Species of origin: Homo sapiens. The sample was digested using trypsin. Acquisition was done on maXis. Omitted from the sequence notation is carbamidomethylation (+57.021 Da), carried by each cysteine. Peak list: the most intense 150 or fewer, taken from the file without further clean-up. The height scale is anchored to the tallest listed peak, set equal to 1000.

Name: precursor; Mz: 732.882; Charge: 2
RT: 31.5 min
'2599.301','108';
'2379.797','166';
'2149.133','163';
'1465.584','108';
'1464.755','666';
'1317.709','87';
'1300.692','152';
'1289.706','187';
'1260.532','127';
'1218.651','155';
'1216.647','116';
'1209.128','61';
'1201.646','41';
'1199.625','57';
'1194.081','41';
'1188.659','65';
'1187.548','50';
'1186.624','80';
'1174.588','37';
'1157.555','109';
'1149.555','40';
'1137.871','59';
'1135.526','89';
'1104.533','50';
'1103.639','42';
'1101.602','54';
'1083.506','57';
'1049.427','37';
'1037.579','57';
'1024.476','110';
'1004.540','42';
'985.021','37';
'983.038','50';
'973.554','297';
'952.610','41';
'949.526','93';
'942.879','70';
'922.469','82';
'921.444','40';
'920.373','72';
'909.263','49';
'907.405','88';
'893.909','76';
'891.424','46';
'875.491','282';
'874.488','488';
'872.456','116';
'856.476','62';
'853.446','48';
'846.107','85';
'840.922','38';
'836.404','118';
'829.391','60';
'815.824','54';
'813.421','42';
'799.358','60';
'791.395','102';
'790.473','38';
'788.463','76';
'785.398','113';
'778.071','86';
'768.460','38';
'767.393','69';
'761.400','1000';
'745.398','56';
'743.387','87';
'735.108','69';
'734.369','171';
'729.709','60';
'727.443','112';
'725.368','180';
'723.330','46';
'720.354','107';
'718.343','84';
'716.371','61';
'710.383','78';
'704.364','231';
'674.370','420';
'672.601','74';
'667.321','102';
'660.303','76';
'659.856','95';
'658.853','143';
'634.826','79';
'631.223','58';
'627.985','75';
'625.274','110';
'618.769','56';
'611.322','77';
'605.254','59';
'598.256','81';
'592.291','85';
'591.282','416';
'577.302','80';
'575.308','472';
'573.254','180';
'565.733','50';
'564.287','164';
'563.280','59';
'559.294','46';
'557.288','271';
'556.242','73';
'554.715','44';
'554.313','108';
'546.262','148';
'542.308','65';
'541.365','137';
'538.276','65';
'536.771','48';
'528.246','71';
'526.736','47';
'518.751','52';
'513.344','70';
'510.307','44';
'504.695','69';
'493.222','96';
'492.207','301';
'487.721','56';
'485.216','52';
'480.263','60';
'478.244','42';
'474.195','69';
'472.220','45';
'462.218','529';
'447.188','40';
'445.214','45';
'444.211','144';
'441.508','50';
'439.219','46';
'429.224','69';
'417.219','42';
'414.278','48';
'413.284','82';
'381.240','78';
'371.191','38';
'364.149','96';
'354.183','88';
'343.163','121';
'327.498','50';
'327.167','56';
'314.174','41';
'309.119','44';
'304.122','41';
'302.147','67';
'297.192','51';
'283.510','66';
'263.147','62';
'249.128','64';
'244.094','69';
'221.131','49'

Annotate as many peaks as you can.
462.218 y4, 575.308 y5 +L, 674.370 y6 +V, 761.400 y7 +S, 874.488 y8 +L, 973.554 y9 +V, 1101.602 y10 +Q, 1216.647 y11 +D, 249.128 b2 +FT, 364.149 b3 +D, 492.207 b4 +Q, 591.282 b5 +V, 704.364 b6 +L, 791.395 b7 +S, 1188.659 b11, 1317.709 b12 +E, 444.211 y4-H2O, 557.288 y5-H2O, 743.387 y7-H2O, 856.476 y8-H2O, 542.308 y10-H2O^2, 1199.625 y11-NH3, 474.195 b4-H2O, 872.456 b8-H2O, 1300.692 b12-NH3, 221.131 a2, 563.280 a5, 1289.706 a12, 1464.755 parent, 244.094 internal DQ, 343.163 internal DQV, 445.214 y4-H2O iso1, 592.291 b5 iso1, 875.491 y8 iso1

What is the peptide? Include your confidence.
- FTDQVLSVLKGEE, 99%

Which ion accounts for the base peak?
The peak at m/z 761.400 is assigned to y7, which represents the last 7 residues (SVLKGEE), charge 1+.